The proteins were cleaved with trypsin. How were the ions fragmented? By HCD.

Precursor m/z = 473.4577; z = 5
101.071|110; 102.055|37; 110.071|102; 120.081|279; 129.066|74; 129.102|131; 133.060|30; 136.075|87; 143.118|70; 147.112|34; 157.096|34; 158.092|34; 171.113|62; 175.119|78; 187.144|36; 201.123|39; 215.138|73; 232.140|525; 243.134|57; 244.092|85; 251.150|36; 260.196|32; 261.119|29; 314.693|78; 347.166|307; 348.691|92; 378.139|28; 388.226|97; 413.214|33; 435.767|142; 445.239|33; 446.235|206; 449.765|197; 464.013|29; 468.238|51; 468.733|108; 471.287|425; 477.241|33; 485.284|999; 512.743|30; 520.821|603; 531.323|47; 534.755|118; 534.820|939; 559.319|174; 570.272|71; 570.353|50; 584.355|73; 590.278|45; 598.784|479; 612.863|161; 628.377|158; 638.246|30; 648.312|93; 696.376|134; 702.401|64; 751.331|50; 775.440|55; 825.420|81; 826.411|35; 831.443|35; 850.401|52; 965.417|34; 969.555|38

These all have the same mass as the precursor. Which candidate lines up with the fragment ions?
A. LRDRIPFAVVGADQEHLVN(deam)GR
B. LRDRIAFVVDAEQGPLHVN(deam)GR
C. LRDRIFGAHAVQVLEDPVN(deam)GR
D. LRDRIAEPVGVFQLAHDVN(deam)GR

A - LRDRIPFAVVGADQEHLVN(deam)GR.

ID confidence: almost certain
Assignments:
  175.119 y1 +R
  232.140 y2 +G
  347.166 y3 +N(deam)
  446.235 y4 +V
  559.319 y5 +L
  696.376 y6 +H
  348.691 y6 2+
  825.420 y7 +E
  413.214 y7 2+
  477.241 y8 2+ +Q
  534.755 y9 2+ +D
  570.272 y10 2+ +A
  598.784 y11 2+ +G
  449.765 b7 2+
  969.555 b8 +A
  485.284 b8 2+
  534.820 b9 2+ +V
  584.355 b10 2+ +V
  612.863 b11 2+ +G
  158.092 y1-NH3
  468.238 y8-H2O 2+
  468.733 y8-NH3 2+
  129.066 int(GA)
  129.102 int(VG-CO)
  143.118 int(AV-CO)
  157.096 int(VG)
  171.113 int(AV)
  244.092 int(DQ)
  251.150 int(HL)
  101.071 immonium Q
  102.055 immonium E
  110.071 immonium H
  120.081 immonium F